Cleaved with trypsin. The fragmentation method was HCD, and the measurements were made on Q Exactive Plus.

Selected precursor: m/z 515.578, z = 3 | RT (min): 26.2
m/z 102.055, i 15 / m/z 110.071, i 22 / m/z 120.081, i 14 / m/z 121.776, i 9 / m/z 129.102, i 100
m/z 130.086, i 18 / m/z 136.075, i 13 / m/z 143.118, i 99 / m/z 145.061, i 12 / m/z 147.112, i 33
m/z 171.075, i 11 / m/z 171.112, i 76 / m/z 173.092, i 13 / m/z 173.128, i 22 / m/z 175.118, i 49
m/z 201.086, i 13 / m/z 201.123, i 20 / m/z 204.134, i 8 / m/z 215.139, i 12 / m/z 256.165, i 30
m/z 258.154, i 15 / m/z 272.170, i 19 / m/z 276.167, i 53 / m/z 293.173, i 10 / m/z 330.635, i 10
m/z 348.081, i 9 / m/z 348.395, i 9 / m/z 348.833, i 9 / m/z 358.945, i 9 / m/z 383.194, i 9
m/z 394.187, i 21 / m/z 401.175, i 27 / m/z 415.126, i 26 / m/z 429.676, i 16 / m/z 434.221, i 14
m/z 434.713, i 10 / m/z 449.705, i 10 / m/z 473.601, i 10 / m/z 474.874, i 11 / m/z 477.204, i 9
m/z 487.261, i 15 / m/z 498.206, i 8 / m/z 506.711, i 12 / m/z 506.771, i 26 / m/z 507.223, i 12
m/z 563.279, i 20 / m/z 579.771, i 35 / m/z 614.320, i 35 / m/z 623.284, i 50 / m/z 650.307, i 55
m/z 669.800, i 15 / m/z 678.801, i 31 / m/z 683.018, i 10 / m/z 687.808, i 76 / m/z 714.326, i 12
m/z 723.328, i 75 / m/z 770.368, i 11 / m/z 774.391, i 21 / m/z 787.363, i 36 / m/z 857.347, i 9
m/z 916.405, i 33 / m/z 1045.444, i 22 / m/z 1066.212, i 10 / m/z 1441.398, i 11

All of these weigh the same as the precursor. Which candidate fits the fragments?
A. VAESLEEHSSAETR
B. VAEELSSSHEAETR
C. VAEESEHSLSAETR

A. Counting the matched b and y ions gives 13 for A, 7 for B and 7 for C.

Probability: 99%
Fragment assignments:
| m/z | ion |
|---|---|
| 102.055 | immonium E |
| 110.071 | immonium H |
| 143.118 | a2 |
| 171.112 | b2 |
| 173.092 | int. AE-CO |
| 173.128 | int. SL-CO |
| 175.118 | y1 |
| 201.086 | int. AE |
| 201.123 | int. SL |
| 258.154 | y2-H2O |
| 276.167 | y2 |
| 394.187 | y7++ |
| 449.705 | y8-H2O++ |
| 563.279 | y5 |
| 579.771 | y10++ |
| 623.284 | y11++ |
| 650.307 | y6 |
| 678.801 | y12-H2O++ |
| 687.808 | y12++ |
| 714.326 | y13-H2O++ |
| 723.328 | y13++ |
| 787.363 | y7 |
| 916.405 | y8 |
| 1045.444 | y9 |